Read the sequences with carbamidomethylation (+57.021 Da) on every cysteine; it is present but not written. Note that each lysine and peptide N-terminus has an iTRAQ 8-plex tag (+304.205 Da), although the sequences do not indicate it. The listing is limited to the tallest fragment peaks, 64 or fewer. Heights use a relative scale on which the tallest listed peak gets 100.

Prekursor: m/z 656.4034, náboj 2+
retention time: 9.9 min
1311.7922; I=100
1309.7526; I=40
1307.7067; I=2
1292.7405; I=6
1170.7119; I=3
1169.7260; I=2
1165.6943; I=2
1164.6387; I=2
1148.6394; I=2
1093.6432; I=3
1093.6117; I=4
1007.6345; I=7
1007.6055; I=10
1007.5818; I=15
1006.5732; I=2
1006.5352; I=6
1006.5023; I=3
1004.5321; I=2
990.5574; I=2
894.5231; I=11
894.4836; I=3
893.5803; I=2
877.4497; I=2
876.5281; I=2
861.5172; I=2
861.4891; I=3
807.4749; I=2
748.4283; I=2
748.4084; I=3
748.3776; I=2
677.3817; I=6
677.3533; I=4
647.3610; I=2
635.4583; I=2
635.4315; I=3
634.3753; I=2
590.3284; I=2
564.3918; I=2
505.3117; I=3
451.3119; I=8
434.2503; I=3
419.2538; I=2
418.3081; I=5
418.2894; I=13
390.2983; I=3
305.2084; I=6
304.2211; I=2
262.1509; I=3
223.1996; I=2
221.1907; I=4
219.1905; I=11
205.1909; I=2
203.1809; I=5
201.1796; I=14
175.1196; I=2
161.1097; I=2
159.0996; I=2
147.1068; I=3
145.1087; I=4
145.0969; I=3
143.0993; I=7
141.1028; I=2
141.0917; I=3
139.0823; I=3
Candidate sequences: {"ISGDALK": "90%"}
PTMs: only the fixed ones | Molecular formula: C44[13C]14H102N14[15N]2O17 | Monoisotopic mass: 1310.8019 Da | Matched intensity: 41% | Bond coverage: 5 of 6 | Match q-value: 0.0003 | Precursor neutral mass: 1310.792 Da | Residues the ladder does not order: G3-D4
Peak labels: cleaved tag at 305.2084 | a1 at 390.2983 | b1 at 418.2894 | y1 at 451.3119 | y2 at 564.3918 | y3 at 635.4315 | b4 at 677.3817 | b5 at 748.4084 | y5 at 807.4749 | b6 at 861.4891 | y6 at 894.5231 | parent at 1311.7922

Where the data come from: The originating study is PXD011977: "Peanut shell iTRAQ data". The specimen is from Arachis hypogaea. The sample: run type: fraction series; material: shell; extract: high-pH reversed-phase peptide fraction; itraq channels: mixed treatment conditions. The proteins underwent trypsin digestion. Spectra from TripleTOF 5600.